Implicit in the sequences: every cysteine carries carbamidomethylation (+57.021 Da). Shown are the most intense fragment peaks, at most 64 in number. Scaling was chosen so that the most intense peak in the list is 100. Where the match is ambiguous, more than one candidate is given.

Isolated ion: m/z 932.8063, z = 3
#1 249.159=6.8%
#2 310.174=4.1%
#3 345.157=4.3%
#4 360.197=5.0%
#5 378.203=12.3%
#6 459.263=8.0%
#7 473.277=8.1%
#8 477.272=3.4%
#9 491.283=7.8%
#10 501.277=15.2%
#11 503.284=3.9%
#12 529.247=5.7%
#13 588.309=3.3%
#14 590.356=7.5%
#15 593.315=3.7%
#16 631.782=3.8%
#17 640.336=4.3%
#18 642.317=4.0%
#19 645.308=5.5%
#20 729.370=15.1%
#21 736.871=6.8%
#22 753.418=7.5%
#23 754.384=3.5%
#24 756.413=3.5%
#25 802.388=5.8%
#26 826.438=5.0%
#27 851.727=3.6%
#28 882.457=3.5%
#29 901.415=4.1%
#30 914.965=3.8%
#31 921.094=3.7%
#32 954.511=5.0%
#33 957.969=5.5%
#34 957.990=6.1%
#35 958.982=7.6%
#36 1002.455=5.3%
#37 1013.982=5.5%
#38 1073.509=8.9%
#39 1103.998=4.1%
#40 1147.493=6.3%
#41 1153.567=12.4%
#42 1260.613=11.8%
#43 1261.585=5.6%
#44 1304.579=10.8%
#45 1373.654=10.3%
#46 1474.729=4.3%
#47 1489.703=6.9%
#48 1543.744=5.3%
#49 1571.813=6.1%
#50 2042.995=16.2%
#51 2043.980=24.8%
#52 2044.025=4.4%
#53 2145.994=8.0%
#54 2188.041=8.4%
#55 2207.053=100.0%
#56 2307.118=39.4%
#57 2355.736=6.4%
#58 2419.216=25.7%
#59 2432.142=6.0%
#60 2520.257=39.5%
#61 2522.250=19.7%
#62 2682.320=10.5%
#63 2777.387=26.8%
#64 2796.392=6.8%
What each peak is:
y2: 310.174
y5: 642.317
y7: 826.438
y8: 954.511
y17++: 957.969
y18: 2043.980
y19: 2207.053
y20++: 1153.567
y21: 2419.216
y22: 2520.257
y22++: 1260.613
b3: 378.203
b4: 491.283
b5: 590.356
b6: 753.418
b7: 882.457
y18-NH3++: 1013.982
b3-H2O: 360.197
b4-H2O: 473.277
a2: 249.159
parent: 2796.392
int. YTLV: 477.272
Putative IDs: {"LYTLVYESEESATKVEQALNFAYK": "very likely"}
Chemical formula: C128H194N28O42; Error: +2.3 ppm; Intensity explained: 48%; Backbone bonds with an ion: 10 of 23; Observed mass: 2795.397 Da
Probable second peptide in the scan: NMVTGAAQM[+15.9949]DGAILVCAATDGPMPQTR (3+), giving b3 345.157, y4 501.277, y6 729.370, y8 901.415, y10 1073.509

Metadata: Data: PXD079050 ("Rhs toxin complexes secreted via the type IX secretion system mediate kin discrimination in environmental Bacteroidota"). The biological material was derived from Chryseobacterium nematophagum. The sample: material: culture supernatant (secreted proteins); genotype: wild type; time: overnight culture; extract: TCA precipitation. Proteins were digested with trypsin. Instrument: timsTOF HT.